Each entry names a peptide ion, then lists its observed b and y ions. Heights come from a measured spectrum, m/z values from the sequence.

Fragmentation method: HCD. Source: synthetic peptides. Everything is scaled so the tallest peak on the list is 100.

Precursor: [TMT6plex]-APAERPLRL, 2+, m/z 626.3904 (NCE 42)
288.203	8	y2
301.207	100	b1
327.724	2	y5^2
377.724	10	b5^2
398.260	3	b2
426.250	3	b6^2
469.297	18	b3
476.290	17	y8^2
482.793	8	b7^2
498.340	27	y4
560.843	42	b8^2
598.340	28	b4
654.441	14	y5
754.441	7	b5
951.573	17	y8

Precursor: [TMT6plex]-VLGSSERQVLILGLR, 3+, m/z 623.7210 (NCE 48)
173.116	4	y3^2
175.119	100	y1
288.203	7	y2
329.239	58	b1
442.323	26	b2
458.309	21	y4
479.780	25	b7^2
499.344	30	b3
543.809	19	b8^2
571.393	19	y5
586.376	28	b4
593.343	17	b9^2
649.885	14	b10^2
673.408	19	b5
684.477	23	y6
706.427	4	b11^2
714.420	2	y13^2
770.962	2	y14^2
783.545	14	y7
802.451	16	b6
911.604	15	y8
958.552	4	b7
1185.679	2	b9
1411.847	3	b11

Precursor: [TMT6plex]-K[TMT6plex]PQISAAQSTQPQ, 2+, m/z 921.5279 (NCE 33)
147.076	12	y1
244.129	100	y2
372.188	4	y3
542.350	10	b6^2
577.869	16	b7^2
587.428	41	b1
641.898	40	b8^2
685.414	25	b9^2
688.326	2	y6
735.938	31	b10^2
799.967	78	b11^2
812.539	4	b3
925.624	10	b4
1083.693	8	b6
1154.730	11	b7
1282.788	15	b8
1369.820	6	b9
1470.868	7	b10
1598.927	12	b11

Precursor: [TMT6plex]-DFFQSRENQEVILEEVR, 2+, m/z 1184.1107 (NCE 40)
175.119	91	y1
274.187	100	y2
345.197	72	b1
403.230	29	y3
492.266	28	b2
532.273	10	y4
639.334	29	b3
645.357	12	y5
691.339	6	b9^2
755.860	72	b10^2
758.441	15	y6
767.393	28	b4
805.394	50	b11^2
854.425	8	b5
857.509	17	y7
861.936	27	b12^2
918.478	8	b13^2
982.999	15	b14^2
986.552	6	y8
1012.016	48	y16^2
1047.521	8	b15^2
1114.610	10	y9
1228.653	11	y10
1253.611	7	b8
1357.696	10	y11
1510.712	9	b10

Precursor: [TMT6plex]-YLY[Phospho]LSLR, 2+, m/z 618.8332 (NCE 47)
175.119	100	y1
288.203	21	y2
375.235	11	y3
393.234	67	b1
488.319	8	y4
506.318	73	b2
731.349	4	y5
749.347	37	b3
844.433	5	y6
862.431	6	b4
949.463	2	b5

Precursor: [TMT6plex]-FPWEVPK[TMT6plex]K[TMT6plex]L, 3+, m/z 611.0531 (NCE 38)
377.239	87	b1
472.339	43	y4^2
474.291	3	b2
489.360	6	y2
521.873	27	y5^2
586.394	11	y6^2
660.371	6	b3
671.900	5	b7^2
679.434	12	y7^2
727.960	100	y8^2
789.413	19	b4
846.618	1	y3
888.482	8	b5
943.670	21	y4
1042.739	3	y5
1171.781	2	y6

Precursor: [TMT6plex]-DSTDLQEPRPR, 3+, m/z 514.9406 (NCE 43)
175.119	29	y1
263.166	49	y4^2
272.172	27	y2
345.197	14	b1
391.717	9	y6^2
432.229	8	b2
448.259	26	y7^2
525.326	19	y4
533.277	12	b3
648.304	100	b4
761.388	12	b5
782.427	10	y6
889.446	10	b6

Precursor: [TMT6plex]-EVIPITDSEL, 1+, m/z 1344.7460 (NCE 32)
359.213	17	b1
458.281	63	b2
564.251	4	y5
571.365	100	b3
668.418	6	b4
774.388	16	y7
781.502	19	b5
882.550	7	b6
887.472	4	y8
997.577	17	b7
1084.609	4	b8
1213.651	8	b9

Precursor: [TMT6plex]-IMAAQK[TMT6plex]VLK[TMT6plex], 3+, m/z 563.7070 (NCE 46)
343.254	100	b1
376.276	85	y1
473.347	5	y4^2
474.295	74	b2
489.360	68	y2
545.332	71	b3
551.346	27	b6^2
572.895	8	y6^2
588.428	39	y3
600.881	9	b7^2
608.413	8	y7^2
616.369	44	b4
657.423	5	b8^2
673.933	16	y8^2
744.428	38	b5
1144.782	3	y6

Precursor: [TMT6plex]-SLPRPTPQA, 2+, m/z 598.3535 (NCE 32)
218.114	5	y2
315.166	100	y3
317.202	30	b1
342.224	17	b4^2
390.750	1	b5^2
416.214	2	y4
430.286	39	b2
441.274	22	b6^2
489.800	3	b7^2
513.267	14	y5
527.339	2	b3
553.830	52	b8^2
683.440	10	b4
766.421	22	y7
879.505	9	y8
881.541	4	b6